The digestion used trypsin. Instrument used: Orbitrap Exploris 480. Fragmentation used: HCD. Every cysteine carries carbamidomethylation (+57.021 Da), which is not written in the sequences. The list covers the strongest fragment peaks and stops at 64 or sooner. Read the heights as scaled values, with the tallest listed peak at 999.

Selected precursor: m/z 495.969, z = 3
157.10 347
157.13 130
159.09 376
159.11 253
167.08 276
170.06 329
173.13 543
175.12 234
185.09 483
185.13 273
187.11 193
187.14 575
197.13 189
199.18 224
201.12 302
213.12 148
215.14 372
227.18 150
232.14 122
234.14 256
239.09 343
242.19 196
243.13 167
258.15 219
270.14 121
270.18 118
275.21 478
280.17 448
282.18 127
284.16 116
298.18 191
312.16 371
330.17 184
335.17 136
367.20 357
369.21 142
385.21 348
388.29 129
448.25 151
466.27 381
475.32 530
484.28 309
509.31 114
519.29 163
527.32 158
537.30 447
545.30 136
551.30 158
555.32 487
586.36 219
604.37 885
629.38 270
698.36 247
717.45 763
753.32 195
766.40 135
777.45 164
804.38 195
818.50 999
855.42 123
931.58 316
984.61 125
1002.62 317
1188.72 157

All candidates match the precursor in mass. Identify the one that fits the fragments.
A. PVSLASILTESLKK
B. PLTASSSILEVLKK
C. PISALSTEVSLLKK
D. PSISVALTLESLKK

Option: D; peptide: PSISVALTLESLKK.

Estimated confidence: high
Fragment annotation: 275.21 -> y2; 388.29 -> y3; 475.32 -> y4; 604.37 -> y5; 717.45 -> y6; 818.50 -> y7; 931.58 -> y8; 1002.62 -> y9; 1188.72 -> y11; 185.09 -> b2; 298.18 -> b3; 385.21 -> b4; 484.28 -> b5; 555.32 -> b6; 586.36 -> y5-H2O; 984.61 -> y9-H2O; 167.08 -> b2-H2O; 280.17 -> b3-H2O; 367.20 -> b4-H2O; 466.27 -> b5-H2O; 537.30 -> b6-H2O; 157.10 -> a2; 270.18 -> a3; 527.32 -> a6; 157.13 -> int(AL-CO); 159.11 -> int(SV-CO); 173.13 -> int(SI-CO); 185.13 -> int(AL); 187.11 -> int(SV); 187.14 -> int(LT-CO); 197.13 -> int(LT-H2O); 201.12 -> int(SI); 215.14 -> int(LT); 242.19 -> int(LK); 243.13 -> int(LE); 258.15 -> int(SVA); 312.16 -> int(LES-H2O); 330.17 -> int(LES)